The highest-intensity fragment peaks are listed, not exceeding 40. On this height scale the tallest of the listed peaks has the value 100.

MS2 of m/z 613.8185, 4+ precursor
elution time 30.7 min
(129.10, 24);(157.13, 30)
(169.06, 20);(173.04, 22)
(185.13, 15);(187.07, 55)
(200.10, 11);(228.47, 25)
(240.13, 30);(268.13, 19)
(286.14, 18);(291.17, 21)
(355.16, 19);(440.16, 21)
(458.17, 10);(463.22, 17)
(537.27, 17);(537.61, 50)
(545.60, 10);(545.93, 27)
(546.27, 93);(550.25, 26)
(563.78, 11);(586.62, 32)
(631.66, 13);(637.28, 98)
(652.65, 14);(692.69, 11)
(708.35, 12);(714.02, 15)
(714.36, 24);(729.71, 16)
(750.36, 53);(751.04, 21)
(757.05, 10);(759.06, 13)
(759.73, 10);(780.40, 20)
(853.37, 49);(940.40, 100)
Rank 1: LAQALHEM(+15.99)REQHDAQVRLYK - tentative
Observed mass: 2451.245 Da
Matched peaks: y1-18 at 129.10 | a2 at 157.13 | b2 at 185.13 | y15^3 at 652.65 | y17^3 at 714.02 | y17^3 isotope at 714.36 | y19^3 at 780.40

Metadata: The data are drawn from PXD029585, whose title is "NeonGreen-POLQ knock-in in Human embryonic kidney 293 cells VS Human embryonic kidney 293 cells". Organism: Homo sapiens. Sample details: strain: HEK-293T; material: nuclear extract; extract: mNeonGreen-Trap immunoprecipitation. Proteolytic enzyme: trypsin. Instrument: Orbitrap Exploris 480, HCD.